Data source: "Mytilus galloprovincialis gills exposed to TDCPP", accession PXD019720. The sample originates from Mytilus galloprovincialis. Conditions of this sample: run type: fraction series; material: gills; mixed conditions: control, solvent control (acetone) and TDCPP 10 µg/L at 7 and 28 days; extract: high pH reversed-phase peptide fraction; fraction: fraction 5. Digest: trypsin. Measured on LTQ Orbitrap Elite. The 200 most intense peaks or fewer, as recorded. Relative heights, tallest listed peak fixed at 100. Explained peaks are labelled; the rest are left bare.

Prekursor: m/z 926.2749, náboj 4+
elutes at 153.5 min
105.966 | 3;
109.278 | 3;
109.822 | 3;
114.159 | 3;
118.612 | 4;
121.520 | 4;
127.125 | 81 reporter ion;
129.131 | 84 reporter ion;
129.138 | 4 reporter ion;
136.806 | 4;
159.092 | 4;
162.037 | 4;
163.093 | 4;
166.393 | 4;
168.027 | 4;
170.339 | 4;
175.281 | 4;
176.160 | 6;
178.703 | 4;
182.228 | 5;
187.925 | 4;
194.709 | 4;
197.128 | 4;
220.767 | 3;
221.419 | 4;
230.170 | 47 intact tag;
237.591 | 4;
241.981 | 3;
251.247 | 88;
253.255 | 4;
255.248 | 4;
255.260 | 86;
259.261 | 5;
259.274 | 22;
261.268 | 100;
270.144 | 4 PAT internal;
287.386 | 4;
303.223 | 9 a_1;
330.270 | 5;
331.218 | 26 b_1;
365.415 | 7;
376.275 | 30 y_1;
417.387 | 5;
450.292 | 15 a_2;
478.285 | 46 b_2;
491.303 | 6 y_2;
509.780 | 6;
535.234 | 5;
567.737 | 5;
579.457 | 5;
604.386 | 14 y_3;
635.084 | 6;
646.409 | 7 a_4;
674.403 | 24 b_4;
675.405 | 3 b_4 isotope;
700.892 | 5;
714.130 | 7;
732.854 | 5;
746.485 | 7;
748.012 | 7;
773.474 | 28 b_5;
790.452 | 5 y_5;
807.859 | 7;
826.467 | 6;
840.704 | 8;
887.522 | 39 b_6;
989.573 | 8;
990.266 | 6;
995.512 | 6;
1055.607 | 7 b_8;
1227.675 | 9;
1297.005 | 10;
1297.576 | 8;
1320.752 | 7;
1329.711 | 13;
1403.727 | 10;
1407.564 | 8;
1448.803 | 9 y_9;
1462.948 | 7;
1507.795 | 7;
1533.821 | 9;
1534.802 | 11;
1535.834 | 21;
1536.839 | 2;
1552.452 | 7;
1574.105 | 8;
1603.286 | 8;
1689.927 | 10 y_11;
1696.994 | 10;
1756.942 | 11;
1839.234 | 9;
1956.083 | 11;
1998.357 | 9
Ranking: {"[+229.1629]-TFPVVNPATGDK[+229.1629]IVDIQEGDK[+229.1629]ADIDK[+229.1629]": "probable, 90%"}
Theoretical neutral mass: 3701.0699 Da; Precursor mass error: +0.2 ppm; Intensity explained: 41%; Backbone bonds with an ion: 12 of 25; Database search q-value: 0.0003; Species: Mytilus galloprovincialis; Measured neutral mass: 3701.070 Da